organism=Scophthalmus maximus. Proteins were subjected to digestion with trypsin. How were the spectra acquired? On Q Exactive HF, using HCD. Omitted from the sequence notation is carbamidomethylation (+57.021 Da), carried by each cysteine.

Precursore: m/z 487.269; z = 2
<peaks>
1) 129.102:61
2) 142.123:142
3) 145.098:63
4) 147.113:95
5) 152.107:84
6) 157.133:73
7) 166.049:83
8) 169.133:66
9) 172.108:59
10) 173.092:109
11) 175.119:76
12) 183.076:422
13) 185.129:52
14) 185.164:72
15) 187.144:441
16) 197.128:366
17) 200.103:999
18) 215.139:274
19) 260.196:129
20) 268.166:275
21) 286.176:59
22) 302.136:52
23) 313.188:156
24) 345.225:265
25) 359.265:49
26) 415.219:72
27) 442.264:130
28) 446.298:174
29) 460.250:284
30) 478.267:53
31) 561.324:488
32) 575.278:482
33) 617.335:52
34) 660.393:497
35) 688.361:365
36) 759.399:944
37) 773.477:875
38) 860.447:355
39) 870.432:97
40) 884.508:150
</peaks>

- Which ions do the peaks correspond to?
  y1 +R (175.12); y3 +GL (345.23); y4 +N(deam) (460.25); y5 +D (575.28); y6 +L (688.36); y7 +A (759.40); y8 +T (860.45); b2 +LT (215.14); b3 +A (286.18); b2-H2O (197.13); b3-H2O (268.17); a2 (187.14); parent-H2O^2 (478.27); int. TA-CO (145.10); int. AL-CO (157.13); int. TA (173.09); int. AL (185.13)

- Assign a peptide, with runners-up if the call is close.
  {"LTALDN(deam)GLR": "very high"}

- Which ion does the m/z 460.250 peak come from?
  m/z 460.250 is due to y4, that is, the last 4 residues (NGLR), charge 1+.

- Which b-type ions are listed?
  b2 and b3.